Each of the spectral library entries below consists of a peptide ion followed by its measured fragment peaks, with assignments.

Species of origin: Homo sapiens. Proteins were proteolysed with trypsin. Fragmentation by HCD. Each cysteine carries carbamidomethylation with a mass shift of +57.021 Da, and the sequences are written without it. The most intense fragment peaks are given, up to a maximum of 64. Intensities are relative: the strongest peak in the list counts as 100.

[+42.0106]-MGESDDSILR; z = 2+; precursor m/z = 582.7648
moz=110.0599 int=11
moz=112.0866 int=7 label=R-NH3 immonium
moz=116.0703 int=6
moz=120.0806 int=7
moz=129.1021 int=17
moz=136.0757 int=11
moz=139.0500 int=6
moz=139.0866 int=24
moz=147.1125 int=7
moz=156.1132 int=5
moz=158.0922 int=9 label=y1-NH3
moz=167.0816 int=27
moz=171.1489 int=5
moz=173.1281 int=5
moz=175.1190 int=61 label=y1
moz=185.0921 int=14
moz=187.1441 int=52
moz=203.0849 int=17 label=a2
moz=213.0871 int=10
moz=215.1391 int=11
moz=231.0800 int=27 label=b2
moz=240.0979 int=8
moz=255.1454 int=8
moz=268.0932 int=5
moz=268.1289 int=22
moz=271.1762 int=12 label=y2-NH3
moz=288.2034 int=15 label=y2
moz=296.1239 int=23
moz=318.0947 int=6 label=internal SDD
moz=332.1275 int=33 label=a3
moz=358.2094 int=5
moz=360.1226 int=17 label=b3
moz=367.2101 int=6
moz=381.2158 int=6
moz=383.1584 int=5
moz=401.2896 int=8 label=y3
moz=405.1296 int=5
moz=484.2943 int=4
moz=488.3189 int=38 label=y4
moz=500.2408 int=13
moz=519.2398 int=5
moz=541.7678 int=15
moz=550.7726 int=34
moz=561.2527 int=5
moz=565.3190 int=12
moz=603.3084 int=7
moz=603.3569 int=46
moz=718.3279 int=6
moz=718.3914 int=35
moz=787.4172 int=8
moz=805.3539 int=26
moz=805.4289 int=100
moz=916.4703 int=9
moz=931.4685 int=10
moz=934.3879 int=11
moz=934.4834 int=24
moz=948.4765 int=6
moz=949.4791 int=6
moz=973.4991 int=6
moz=991.4032 int=12
moz=991.5093 int=23
moz=1001.4935 int=7
moz=1017.4243 int=5
moz=1017.5270 int=12
Estimated probability: 0.99

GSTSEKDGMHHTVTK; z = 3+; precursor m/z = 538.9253
moz=102.0558 int=4 label=E immonium
moz=110.0721 int=47 label=H immonium
moz=117.0667 int=10 label=a2
moz=129.1029 int=100 label=y1-H2O
moz=130.0868 int=27 label=y1-NH3
moz=145.0617 int=12 label=b2
moz=147.1133 int=35 label=y1
moz=166.0634 int=3
moz=171.0773 int=4 label=internal ST-H2O
moz=175.1199 int=16
moz=186.1248 int=3
moz=189.0877 int=5 label=internal ST
moz=201.1237 int=3 label=internal TV
moz=221.1046 int=9 label=internal HT-H2O
moz=228.0988 int=10 label=b3-H2O
moz=230.1508 int=12 label=y2-H2O
moz=239.1154 int=3 label=internal HT
moz=240.1360 int=4
moz=248.1615 int=43 label=y2
moz=253.1669 int=18
moz=270.1939 int=9
moz=275.1261 int=3 label=internal HH
moz=344.2071 int=13
moz=363.1871 int=4
moz=415.7189 int=29
moz=448.2788 int=3 label=y4
moz=455.7349 int=5 label=y8(2+)
moz=457.2378 int=5
moz=462.2142 int=3
moz=466.2441 int=13
moz=475.2549 int=3
moz=481.2822 int=11
moz=490.2717 int=3
moz=490.9060 int=8 label=y13(3+)
moz=499.2762 int=5
moz=513.2441 int=4 label=y9(2+)
moz=529.2573 int=3
moz=530.2938 int=5
moz=530.7715 int=3
moz=561.2472 int=3
moz=566.7882 int=4
moz=585.3403 int=12 label=y5
moz=597.3046 int=4
moz=603.7720 int=3
moz=625.7674 int=3 label=b12-H2O(2+)
moz=626.2717 int=5 label=b12-H2O(2+) 13C
moz=633.3168 int=4
moz=641.8323 int=3
moz=645.2931 int=3
moz=653.7969 int=3
moz=685.3314 int=13 label=y12(2+)
moz=705.3225 int=3
moz=715.4020 int=4
moz=722.4042 int=7 label=y6
moz=735.8549 int=11 label=y13(2+)
moz=738.3585 int=3
moz=808.3970 int=9
moz=819.4051 int=9
moz=830.4269 int=38
moz=893.3889 int=3
moz=910.4626 int=3 label=y8
moz=948.5128 int=4
moz=1025.4714 int=3 label=y9
moz=1030.4377 int=8 label=b10
Estimated probability: 0.99

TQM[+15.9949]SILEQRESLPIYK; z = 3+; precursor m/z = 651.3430
moz=119.0814 int=34
moz=120.0804 int=4
moz=129.1019 int=23 label=y1-H2O
moz=130.0860 int=7 label=y1-NH3
moz=133.0852 int=5
moz=136.0750 int=20 label=Y immonium
moz=147.1125 int=31 label=y1
moz=175.1183 int=6
moz=183.1486 int=4
moz=195.0752 int=22
moz=199.1790 int=4
moz=212.1019 int=8 label=b2-H2O
moz=213.0880 int=4 label=b2-NH3
moz=216.0958 int=5
moz=225.0415 int=6
moz=230.1129 int=57 label=b2
moz=242.1485 int=5
moz=244.1636 int=4
moz=292.1620 int=6 label=y2-H2O
moz=299.0580 int=4
moz=310.1748 int=47 label=y2
moz=321.6805 int=9
moz=341.0172 int=5
moz=355.0686 int=44
moz=358.9865 int=5
moz=359.0272 int=92
moz=377.1489 int=5 label=b3
moz=391.1408 int=5
moz=391.2302 int=21
moz=416.2631 int=7
moz=421.2161 int=6
moz=422.2209 int=6
moz=429.0882 int=46
moz=520.3096 int=26 label=y4
moz=539.2955 int=4
moz=539.7252 int=4
moz=545.2939 int=5
moz=567.3158 int=8 label=y9(2+)
moz=611.9889 int=7
moz=612.3234 int=17
moz=612.9910 int=7
moz=631.8373 int=8 label=y10(2+)
moz=633.6608 int=16
moz=641.8179 int=6
moz=642.3547 int=82
moz=645.3263 int=6
moz=688.3796 int=34 label=y11(2+)
moz=706.7628 int=5
moz=715.3555 int=5
moz=744.9188 int=22 label=y12(2+)
moz=781.2847 int=6
moz=788.4346 int=32 label=y13(2+)
moz=788.9422 int=40 label=y13(2+) 13C
moz=829.9592 int=47 label=y14-CH4SO(2+)
moz=855.4552 int=7
moz=861.9573 int=100 label=y14(2+)
moz=918.4929 int=6
moz=946.4622 int=7
moz=995.4339 int=5
moz=1059.5425 int=15
moz=1102.4939 int=8
moz=1203.6012 int=14
moz=1205.6129 int=6
moz=1210.4963 int=8
Estimated probability: 0.99

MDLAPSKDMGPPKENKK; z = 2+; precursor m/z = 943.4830
moz=104.0536 int=8 label=M immonium
moz=119.8824 int=3
moz=129.1030 int=46 label=y1-H2O
moz=147.1129 int=4 label=y1
moz=175.1197 int=4
moz=209.0927 int=4
moz=216.1366 int=4 label=internal SK
moz=219.0816 int=4 label=a2
moz=226.1190 int=4
moz=226.1567 int=4 label=internal PK
moz=247.0754 int=56 label=b2
moz=300.1577 int=4 label=internal DLA
moz=313.1886 int=27 label=internal PSK
moz=323.2083 int=6 label=internal PPK
moz=332.1647 int=5 label=a3
moz=360.1597 int=66 label=b3
moz=389.2543 int=7 label=y3
moz=403.2049 int=4 label=a4
moz=410.2078 int=5
moz=428.2151 int=14 label=internal PSKD
moz=431.1979 int=8 label=b4
moz=434.2329 int=4
moz=441.6835 int=4
moz=528.2490 int=4 label=b5
moz=559.2596 int=7 label=internal PSKDM
moz=568.3877 int=4
moz=616.2741 int=13 label=internal PSKDMG
moz=636.8512 int=5
moz=648.3134 int=4
moz=655.3301 int=8
moz=655.8347 int=8
moz=671.3548 int=5 label=y12-NH3(2+)
moz=694.3935 int=5 label=internal PPKENK
moz=711.3700 int=5
moz=719.3830 int=13 label=y13-H2O(2+)
moz=719.8753 int=10 label=y13-NH3(2+)
moz=720.3790 int=13 label=y13-NH3(2+) 13C
moz=728.3871 int=100 label=y13(2+)
moz=743.4438 int=7 label=y6
moz=748.3948 int=4
moz=751.4059 int=5
moz=763.9106 int=12 label=y14(2+)
moz=764.4062 int=22 label=y14(2+) 13C
moz=769.4029 int=18
moz=788.4820 int=18
moz=820.4515 int=26 label=y15(2+)
moz=840.4996 int=32 label=y7
moz=858.4037 int=7 label=b8
moz=870.4356 int=7 label=b16(2+)
moz=870.9283 int=14
moz=879.4337 int=5
moz=879.9366 int=8
moz=897.5201 int=26 label=y8
moz=901.5079 int=6
moz=934.4703 int=14 label=p-H2O(2+)
moz=935.4719 int=20
moz=938.4851 int=5
moz=945.4412 int=7
moz=1028.5630 int=28 label=y9
moz=1049.4944 int=5
moz=1143.5846 int=21 label=y10
moz=1368.6628 int=5 label=b13
moz=1455.7661 int=52 label=y13
Estimated probability: 0.99